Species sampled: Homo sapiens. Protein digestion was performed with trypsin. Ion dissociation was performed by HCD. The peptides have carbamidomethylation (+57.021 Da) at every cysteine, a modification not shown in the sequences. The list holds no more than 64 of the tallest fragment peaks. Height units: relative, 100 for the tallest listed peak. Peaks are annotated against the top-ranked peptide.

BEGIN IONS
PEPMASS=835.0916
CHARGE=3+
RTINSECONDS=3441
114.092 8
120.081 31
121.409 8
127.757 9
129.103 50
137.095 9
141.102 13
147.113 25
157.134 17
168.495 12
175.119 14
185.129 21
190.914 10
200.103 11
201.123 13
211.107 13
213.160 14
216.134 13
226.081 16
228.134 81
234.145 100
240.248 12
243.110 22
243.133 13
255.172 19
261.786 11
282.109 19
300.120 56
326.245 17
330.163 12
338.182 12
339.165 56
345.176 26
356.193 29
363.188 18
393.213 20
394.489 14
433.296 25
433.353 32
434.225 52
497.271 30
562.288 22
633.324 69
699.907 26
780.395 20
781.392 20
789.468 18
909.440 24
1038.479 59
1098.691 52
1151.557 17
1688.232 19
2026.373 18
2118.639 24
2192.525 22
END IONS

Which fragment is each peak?
234.145,y2
633.324,y6
1038.479,y9
434.225,y4
129.103,y1-H2O
120.081,imm F
497.271,b4
356.193,internal LNQ
345.176,y3-H2O
147.113,y1
909.440,y8
562.288,y5
781.392,y7 isotope
780.395,y7
255.172,b2
363.188,y3
1151.557,y10
216.134,y2-H2O
114.092,a1

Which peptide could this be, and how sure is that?
#1 (ac)-VLNQVADLLEQSLEEFAQAESK - high

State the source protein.
2-aminomuconic semialdehyde dehydrogenase (ALDH8A1, Q9H2A2), residues 72 to 93.

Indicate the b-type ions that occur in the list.
b2 and b4.

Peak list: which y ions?
y1, y2, y3, y4, y5, y6, y7, y8, y9 and y10.